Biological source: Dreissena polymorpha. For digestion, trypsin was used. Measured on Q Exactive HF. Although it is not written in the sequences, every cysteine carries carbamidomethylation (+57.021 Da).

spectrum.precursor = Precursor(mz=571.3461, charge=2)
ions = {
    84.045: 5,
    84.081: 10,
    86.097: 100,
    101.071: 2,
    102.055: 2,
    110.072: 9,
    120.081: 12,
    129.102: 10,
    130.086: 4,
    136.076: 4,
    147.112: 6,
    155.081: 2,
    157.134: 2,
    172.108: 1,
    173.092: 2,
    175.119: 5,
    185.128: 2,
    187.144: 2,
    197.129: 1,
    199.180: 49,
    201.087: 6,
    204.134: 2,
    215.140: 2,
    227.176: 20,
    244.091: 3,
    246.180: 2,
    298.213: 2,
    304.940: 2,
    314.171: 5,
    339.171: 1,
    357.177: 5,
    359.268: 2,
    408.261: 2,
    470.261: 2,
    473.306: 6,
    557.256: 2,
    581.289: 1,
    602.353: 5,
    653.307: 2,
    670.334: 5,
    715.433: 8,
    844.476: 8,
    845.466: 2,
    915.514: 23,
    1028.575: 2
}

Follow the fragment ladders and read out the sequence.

Neutral mass 1140.678 Da (precursor m/z 571.3461, 2+).

Here is the y series, read from the C-terminus and starting from water plus a proton (19.018):
y1 147.112: +128.094 = K
y2 246.180: +99.068 = V
y3 359.268: +113.088 = L/I
y4 473.306: +114.038 = N
y5 602.353: +129.047 = E
y6 715.433: +113.080 = L/I
y7 844.476: +129.043 = E
y8 915.514: +71.038 = A
Taking the last y ion from MH+ leaves 226.17 = possibly L/I + L/I

b fragments, read from the N-terminus, starting with one proton (1.007):
b2 227.176: +226.169 = possibly L/I + L/I
b3 298.213: +71.037 = A

That gives <226.169>AELENLVK; these steps do not settle the rest. Read L as L or I.

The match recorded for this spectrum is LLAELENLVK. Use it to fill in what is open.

The gap of 226.169 is LL, calculated 226.168.
The whole peptide comes to 1140.675 Da, against 1140.678 measured.

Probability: 99%
Assignments:
* 84.045 = imm(E-H2O)
* 84.081 = imm(K-NH3)
* 86.097 = imm(L/I)
* 102.055 = imm(E)
* 129.102 = y1-H2O
* 130.086 = y1-NH3
* 147.112 = y1
* 157.134 = LA-CO internal
* 173.092 = AE-CO internal
* 185.128 = LA internal
* 199.180 = a2
* 201.087 = AE internal
* 227.176 = b2
* 244.091 = EN internal
* 246.180 = y2
* 298.213 = b3
* 314.171 = LAE internal
* 357.177 = LEN internal
* 359.268 = y3
* 470.261 = LENL internal
* 473.306 = y4
* 602.353 = y5
* 715.433 = y6
* 844.476 = y7
* 915.514 = y8